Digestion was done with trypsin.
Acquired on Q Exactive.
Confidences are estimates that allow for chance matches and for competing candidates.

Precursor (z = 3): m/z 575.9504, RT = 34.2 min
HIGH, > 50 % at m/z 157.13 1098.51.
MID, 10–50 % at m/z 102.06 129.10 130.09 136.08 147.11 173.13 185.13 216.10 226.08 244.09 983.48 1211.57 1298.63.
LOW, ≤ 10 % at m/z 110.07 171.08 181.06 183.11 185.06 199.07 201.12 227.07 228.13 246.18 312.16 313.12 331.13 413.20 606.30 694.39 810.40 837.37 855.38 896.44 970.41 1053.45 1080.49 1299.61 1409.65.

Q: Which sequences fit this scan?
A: ALNESLDSSDREYVK
Conf.: 99%

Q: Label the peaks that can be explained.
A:
y1+: 147.11
y2+: 246.18
y5+: 694.39
y7+: 896.44
y8+: 983.48
y9+: 1098.51
y10++: 606.30
y11+: 1298.63
b2+: 185.13
y1-H2O+: 129.10
y1-NH3+: 130.09
y12-H2O+: 1409.65
a2+: 157.13
internal-SL-CO: 173.13
internal-SL-H2O: 183.11
internal-SL: 201.12
internal-NE-CO: 216.10
internal-NE-H2O: 226.08
internal-LN: 228.13
internal-NE: 244.09
internal-NES-H2O: 313.12
internal-NES: 331.13
E immonium: 102.06
Y immonium: 136.08